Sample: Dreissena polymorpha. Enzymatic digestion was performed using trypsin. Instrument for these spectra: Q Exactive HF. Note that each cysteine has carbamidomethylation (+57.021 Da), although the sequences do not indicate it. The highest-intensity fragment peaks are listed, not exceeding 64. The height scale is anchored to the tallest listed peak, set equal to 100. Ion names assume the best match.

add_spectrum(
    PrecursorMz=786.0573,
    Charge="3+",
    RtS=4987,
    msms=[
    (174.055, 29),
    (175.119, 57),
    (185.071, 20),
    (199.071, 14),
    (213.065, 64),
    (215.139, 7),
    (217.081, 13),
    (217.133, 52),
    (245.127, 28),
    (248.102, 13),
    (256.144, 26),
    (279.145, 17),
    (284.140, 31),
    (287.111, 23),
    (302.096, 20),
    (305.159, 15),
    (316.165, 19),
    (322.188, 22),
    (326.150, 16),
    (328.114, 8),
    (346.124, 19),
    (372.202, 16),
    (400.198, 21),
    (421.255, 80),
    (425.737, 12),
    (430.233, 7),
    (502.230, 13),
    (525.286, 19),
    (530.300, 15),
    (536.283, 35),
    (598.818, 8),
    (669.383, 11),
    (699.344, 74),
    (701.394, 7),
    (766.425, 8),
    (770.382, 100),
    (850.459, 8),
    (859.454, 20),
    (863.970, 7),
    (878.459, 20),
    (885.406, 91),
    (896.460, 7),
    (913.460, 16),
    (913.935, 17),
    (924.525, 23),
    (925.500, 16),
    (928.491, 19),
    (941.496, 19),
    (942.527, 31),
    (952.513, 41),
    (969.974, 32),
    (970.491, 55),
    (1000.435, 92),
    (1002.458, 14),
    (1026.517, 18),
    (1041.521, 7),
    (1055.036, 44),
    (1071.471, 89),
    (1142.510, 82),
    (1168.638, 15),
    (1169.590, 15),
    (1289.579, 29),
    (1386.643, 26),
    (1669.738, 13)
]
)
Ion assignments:
175.119 → y1 +R
322.188 → y2 +F
421.255 → y3 +V
536.283 → y4 +D
699.344 → y5 +Y
770.382 → y6 +A
885.406 → y7 +D
1000.435 → y8 +D
1071.471 → y9 +A
1142.510 → y10 +A
1289.579 → y11 +F
1386.643 → y12 +P
969.974 → y16++
1026.517 → y17++ +I
1055.036 → y18++ +G
248.102 → b2 +GW[+3.9949]
305.159 → y2-NH3
287.111 → b3-H2O
400.198 → b4-H2O
669.383 → b6-H2O
952.513 → b8-H2O
525.286 → b9-H2O++
598.818 → b10-H2O++
217.133 → internal-PF-CO
245.127 → internal-PF
256.144 → internal-PW-CO
284.140 → internal-PW
302.096 → internal-ADD
316.165 → internal-PFA
502.230 → internal-PFAAD
Call: GW[+3.9949]GIIRPWPFAADDAYDVFR [0.90]
Modified residues: oxidation to kynurenine on W2
Chemical formula: C112H154N28O29
Calculated mass: 2355.1437 Da
Cleavages seen: 15 of 19
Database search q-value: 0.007
From protein: Uncharacterized protein (DPMN_108715, A0A9D4K9F4)
Neutral mass: 2355.150 Da
Stretches of unproven order: G1-W2, I5-W8